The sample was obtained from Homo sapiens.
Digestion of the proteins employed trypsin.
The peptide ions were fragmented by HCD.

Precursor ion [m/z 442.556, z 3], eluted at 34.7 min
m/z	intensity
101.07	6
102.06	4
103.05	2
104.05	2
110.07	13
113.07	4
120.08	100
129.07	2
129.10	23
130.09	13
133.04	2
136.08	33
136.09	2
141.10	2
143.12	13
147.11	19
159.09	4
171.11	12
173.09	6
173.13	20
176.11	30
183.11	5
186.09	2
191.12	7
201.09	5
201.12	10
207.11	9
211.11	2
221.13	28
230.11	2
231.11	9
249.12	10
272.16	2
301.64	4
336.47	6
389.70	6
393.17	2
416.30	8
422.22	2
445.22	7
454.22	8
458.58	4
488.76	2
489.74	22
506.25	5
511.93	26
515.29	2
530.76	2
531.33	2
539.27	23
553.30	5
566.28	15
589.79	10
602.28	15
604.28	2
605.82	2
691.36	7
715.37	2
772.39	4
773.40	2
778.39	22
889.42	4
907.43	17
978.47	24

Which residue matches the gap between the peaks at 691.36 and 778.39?
The gap is 87.03, which matches serine (S), residue mass 87.03.

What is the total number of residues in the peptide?
11 residues long.

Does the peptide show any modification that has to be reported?
Yes: carbamidomethylation on C7.

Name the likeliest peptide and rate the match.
{"FTVAESC(cam)DRIK": "99%"}

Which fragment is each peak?
102.06 → imm. E
120.08 → imm. F
129.10 → y1-H2O
130.09 → y1-NH3
133.04 → imm. C(cam)
143.12 → VA-CO internal
147.11 → y1
171.11 → VA internal
173.09 → AE-CO internal
173.13 → TV-CO internal
183.11 → TV-H2O internal
201.09 → AE internal
201.12 → TV internal
221.13 → a2
231.11 → b2-H2O
249.12 → b2
272.16 → TVA internal
389.70 → y6²⁺
416.30 → y3
445.22 → y7-H2O²⁺
454.22 → y7²⁺
489.74 → y8²⁺
530.76 → y9-NH3²⁺
531.33 → y4
539.27 → y9²⁺
589.79 → y10²⁺
691.36 → y5
778.39 → y6
889.42 → y7-H2O
907.43 → y7
978.47 → y8

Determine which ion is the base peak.
The peak at m/z 120.08 is imm. F: the immonium ion of phenylalanine.

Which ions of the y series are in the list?
y1, y3, y4, y5, y6, y7, y8, y9 and y10.